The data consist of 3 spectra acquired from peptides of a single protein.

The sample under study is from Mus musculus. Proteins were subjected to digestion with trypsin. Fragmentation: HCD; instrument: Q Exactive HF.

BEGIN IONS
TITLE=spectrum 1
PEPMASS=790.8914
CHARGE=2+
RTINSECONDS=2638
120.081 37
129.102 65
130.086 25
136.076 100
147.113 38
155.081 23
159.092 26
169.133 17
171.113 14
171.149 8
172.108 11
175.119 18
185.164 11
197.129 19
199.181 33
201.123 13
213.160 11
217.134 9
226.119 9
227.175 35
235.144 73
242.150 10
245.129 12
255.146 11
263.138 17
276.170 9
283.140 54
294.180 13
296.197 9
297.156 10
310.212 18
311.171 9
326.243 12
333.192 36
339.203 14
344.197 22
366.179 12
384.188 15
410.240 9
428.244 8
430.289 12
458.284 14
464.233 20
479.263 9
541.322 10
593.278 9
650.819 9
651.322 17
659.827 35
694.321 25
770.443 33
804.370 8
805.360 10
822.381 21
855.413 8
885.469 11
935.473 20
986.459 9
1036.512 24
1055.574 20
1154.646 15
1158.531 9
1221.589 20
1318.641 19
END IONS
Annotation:
mz,ion
147.113,y1
333.192,y2
464.233,y3
593.278,y4
694.321,y5
822.381,y6
935.473,y7
1036.512,y8
1221.589,y10
1318.641,y11
659.827,y11^2
263.138,b2
129.102,y1-H2O
130.086,y1-NH3
804.370,y6-H2O
805.360,y6-NH3
650.819,y11-H2O^2
651.322,y11-NH3^2
245.129,b2-H2O
235.144,a2
155.081,int(PG)
242.150,int(LQ)
283.140,int(PGQ)
384.188,int(PGQT)
136.076,imm. Y
159.092,imm. W
Peptide: VYPGQTLQTEMWK
Chance of being right: 99%

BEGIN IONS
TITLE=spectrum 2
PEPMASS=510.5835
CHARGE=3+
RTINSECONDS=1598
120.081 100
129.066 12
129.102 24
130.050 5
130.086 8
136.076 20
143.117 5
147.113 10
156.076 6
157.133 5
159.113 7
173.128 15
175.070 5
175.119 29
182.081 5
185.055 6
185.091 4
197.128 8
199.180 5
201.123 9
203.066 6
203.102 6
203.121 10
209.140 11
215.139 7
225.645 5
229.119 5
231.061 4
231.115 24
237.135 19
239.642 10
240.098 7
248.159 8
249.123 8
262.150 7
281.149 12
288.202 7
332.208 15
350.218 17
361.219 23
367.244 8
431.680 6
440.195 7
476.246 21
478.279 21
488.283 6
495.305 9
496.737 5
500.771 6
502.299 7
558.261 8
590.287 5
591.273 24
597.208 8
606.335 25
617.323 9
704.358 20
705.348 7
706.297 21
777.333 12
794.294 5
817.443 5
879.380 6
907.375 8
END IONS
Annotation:
mz,ion
175.119,y1
262.150,y2
361.219,y3
476.246,y4
591.273,y5
706.297,y6
777.333,y7
237.135,b2
350.218,b3
478.279,b4
239.642,b4^2
606.335,b5
907.375,y8-NH3
332.208,b3-H2O
209.140,a2
203.066,int(DN[Deamidated]-CO)
231.061,int(DN[Deamidated])
120.081,imm. F
Peptide: HVLQQFADN[Deamidated]DVSR
Chance of being right: 99%

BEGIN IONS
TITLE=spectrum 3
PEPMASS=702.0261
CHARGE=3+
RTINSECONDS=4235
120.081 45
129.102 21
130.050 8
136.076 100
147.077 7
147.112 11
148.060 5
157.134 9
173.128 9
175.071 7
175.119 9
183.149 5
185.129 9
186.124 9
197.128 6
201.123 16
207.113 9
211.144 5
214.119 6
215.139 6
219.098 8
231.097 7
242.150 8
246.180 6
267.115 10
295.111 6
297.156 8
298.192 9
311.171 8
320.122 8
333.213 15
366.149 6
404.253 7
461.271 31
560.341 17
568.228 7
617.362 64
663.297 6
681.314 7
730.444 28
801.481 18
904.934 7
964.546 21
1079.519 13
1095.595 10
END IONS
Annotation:
mz,ion
147.112,y1
246.180,y2
333.213,y3
404.253,y4
461.271,y5
560.341,y6
617.362,y7
730.444,y8
801.481,y9
964.546,y10
1095.595,y11
175.071,b2
568.228,b5
681.314,b6
129.102,y1-H2O
320.122,b3-H2O
663.297,b6-H2O
147.077,a2
157.134,int(AL-CO)
173.128,int(SI-CO)
185.129,int(AL)
201.123,int(SI)
214.119,int(GVG)
231.097,int(TE)
242.150,int(LQ)
267.115,int(MY-CO)
295.111,int(MY)
366.149,int(MYA)
136.076,imm. Y
Peptide: SSYTELQSIMYALGVGASVK
Chance of being right: 99%

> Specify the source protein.
Peroxisomal multifunctional enzyme type 2 (Hsd17b4, P51660).

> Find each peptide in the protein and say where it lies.
SSYTELQSIMYALGVGASVK (336-355), HVLQQFADNDVSR (542-554), VYPGQTLQTEMWK (566-578).

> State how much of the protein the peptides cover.
Coverage = 46/735 residues = 6%.